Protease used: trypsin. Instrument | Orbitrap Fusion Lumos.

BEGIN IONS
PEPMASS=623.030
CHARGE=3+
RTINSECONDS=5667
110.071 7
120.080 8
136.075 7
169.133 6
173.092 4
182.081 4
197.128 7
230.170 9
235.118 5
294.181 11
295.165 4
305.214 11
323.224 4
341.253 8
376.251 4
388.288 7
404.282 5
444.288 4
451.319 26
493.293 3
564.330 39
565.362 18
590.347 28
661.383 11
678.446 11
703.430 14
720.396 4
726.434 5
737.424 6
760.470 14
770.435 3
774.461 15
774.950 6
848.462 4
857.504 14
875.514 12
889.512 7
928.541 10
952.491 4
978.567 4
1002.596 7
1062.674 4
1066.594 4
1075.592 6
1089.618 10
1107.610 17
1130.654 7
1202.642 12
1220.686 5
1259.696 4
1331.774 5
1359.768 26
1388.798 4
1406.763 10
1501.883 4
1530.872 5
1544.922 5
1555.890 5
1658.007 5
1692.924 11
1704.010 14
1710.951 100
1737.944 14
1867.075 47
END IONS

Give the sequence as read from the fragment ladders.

Given a precursor m/z of 623.030 and a charge of 3+, the neutral mass equals 1866.068 Da.

y series, C-terminal end first, starting from the mass of water plus a proton (19.018):
y1 182.081: +163.063 = Y
y2 295.165: +113.084 = L/I
y 760.470: +465.305 = residues not identified by this step
y 889.512: +129.042 = E
y 1002.596: +113.084 = L/I
y 1130.654: +128.058 = Q
y 1259.696: +129.042 = E
y 1406.763: +147.067 = F
Remainder from the last y ion to MH+: 460.31 = R with the terminal +304.21

b ions read from the N-terminal end; the starting point is a proton (1.007):
b 737.424: +736.417 = residues not identified by this step
b 978.567: +241.143 = a gap (could be L/I + Q, in either order)
b 1107.610: +129.043 = E
b 1220.686: +113.076 = L/I

b 1220.686 plus y 295.165 differs from the neutral mass plus two protons by 352.23 = residues not identified by this step

Putting the steps together: [+304.2071]-RFEQLEL[352.23]LY. This is not a full sequence. L stands for leucine or isoleucine, which have the same mass.

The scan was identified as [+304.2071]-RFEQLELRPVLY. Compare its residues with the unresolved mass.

RPV accounts for the 352.23 gap (calc. 352.222).
The whole peptide comes to 1866.069 Da, against 1866.068 measured.

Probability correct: 99%
What each peak is: p (1867.075) | b8-NH3 (1359.768) | b6 (1107.610) | y6 (760.470) | intact tag (305.214) | y11 (1406.763) | F immonium (120.080) | y7 (889.512) | Y immonium (136.075) | y9 (1130.654) | y8 (1002.596) | b3 (737.424) | b10-NH3 (1555.890) | b7 (1220.686) | b3-NH3 (720.396) | b5 (978.567) | b4-NH3 (848.462) | y2 (295.165) | y1 (182.081) | y10 (1259.696) | y8-NH3++ (493.293)